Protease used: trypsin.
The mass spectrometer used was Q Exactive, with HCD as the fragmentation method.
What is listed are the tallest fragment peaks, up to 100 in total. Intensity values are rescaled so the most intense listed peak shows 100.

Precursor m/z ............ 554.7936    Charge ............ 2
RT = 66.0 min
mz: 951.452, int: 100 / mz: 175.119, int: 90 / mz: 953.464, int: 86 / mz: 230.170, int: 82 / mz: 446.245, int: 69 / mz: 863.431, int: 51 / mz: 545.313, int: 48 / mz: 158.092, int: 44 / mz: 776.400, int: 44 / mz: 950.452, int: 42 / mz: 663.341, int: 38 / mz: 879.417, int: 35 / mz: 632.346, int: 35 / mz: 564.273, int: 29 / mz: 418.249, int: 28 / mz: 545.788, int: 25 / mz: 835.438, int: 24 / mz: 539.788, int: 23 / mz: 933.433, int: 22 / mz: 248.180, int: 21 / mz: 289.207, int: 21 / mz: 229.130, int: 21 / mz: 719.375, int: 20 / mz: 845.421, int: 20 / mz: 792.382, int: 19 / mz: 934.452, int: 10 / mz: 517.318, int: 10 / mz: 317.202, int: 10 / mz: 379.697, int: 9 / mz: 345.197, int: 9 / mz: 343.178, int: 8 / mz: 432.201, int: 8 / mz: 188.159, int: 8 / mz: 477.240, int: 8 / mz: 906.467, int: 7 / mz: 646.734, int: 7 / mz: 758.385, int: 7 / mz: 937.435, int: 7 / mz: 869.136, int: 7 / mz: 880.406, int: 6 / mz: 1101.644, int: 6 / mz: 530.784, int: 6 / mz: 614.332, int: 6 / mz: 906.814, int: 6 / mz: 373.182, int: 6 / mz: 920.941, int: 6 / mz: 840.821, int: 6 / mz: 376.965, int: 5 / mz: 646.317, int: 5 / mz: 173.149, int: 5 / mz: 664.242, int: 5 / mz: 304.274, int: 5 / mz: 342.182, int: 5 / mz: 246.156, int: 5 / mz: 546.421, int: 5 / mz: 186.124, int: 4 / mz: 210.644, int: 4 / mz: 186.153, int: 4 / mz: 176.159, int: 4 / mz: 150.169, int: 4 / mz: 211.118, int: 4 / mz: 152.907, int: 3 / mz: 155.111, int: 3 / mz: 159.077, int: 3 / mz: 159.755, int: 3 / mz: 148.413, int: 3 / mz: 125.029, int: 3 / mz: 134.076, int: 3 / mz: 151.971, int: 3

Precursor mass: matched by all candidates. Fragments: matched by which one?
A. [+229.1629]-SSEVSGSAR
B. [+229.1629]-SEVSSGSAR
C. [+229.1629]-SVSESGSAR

It's B: [+229.1629]-SEVSSGSAR. Matched b and y ions by option: 10 for A, 13 for B and 10 for C.

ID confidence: confident
Assignments:
| m/z | ion |
|---|---|
| 158.09 | y1-NH3 |
| 159.08 | int. SA |
| 175.12 | y1 |
| 229.13 | y2-NH3 |
| 230.17 | intact tag |
| 246.16 | y2 |
| 289.21 | a1 |
| 317.20 | b1 |
| 373.18 | y4-NH3 |
| 418.25 | a2 |
| 446.25 | b2 |
| 477.24 | y5 |
| 517.32 | a3 |
| 545.31 | b3 |
| 545.79 | prec-H2O++ |
| 564.27 | y6 |
| 614.33 | b4-H2O |
| 632.35 | b4 |
| 646.32 | y7-NH3 |
| 663.34 | y7 |
| 719.38 | b5 |
| 758.39 | b6-H2O |
| 776.40 | b6 |
| 792.38 | y8 |
| 835.44 | a7 |
| 845.42 | b7-H2O |
| 863.43 | b7 |